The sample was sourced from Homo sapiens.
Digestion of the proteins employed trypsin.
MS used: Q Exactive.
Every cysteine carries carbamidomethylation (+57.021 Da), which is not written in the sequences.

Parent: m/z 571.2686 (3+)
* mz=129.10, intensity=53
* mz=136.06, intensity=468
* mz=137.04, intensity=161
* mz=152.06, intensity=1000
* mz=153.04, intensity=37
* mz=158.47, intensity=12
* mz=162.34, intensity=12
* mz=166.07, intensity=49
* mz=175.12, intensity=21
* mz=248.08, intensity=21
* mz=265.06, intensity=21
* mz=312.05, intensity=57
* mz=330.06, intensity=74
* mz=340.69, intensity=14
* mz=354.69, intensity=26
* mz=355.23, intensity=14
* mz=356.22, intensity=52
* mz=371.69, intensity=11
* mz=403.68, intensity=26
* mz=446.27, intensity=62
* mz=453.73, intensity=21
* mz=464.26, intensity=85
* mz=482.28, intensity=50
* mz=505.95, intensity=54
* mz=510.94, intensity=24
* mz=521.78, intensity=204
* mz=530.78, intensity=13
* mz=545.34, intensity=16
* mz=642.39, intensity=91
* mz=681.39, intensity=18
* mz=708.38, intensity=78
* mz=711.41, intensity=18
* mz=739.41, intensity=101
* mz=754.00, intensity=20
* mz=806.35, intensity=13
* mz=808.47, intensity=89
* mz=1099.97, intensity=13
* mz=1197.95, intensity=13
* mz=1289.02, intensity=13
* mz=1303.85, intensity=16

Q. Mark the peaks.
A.
y1	175.12
y4	446.27
y5	545.34
y6	642.39
y8^2	453.73
b6	806.35
b6^2	403.68
y7-H3PO4	711.41
y7-H3PO4^2	356.22
y8-H3PO4	808.47
b4-H3PO4	482.28
b6-H3PO4	708.38
b6-H3PO4^2	354.69

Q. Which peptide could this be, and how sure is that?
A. KRQS(ph)PEPS(ph)PVTLGR
Confidence: 99%

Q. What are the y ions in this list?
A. y1, y4, y5, y6 and y8.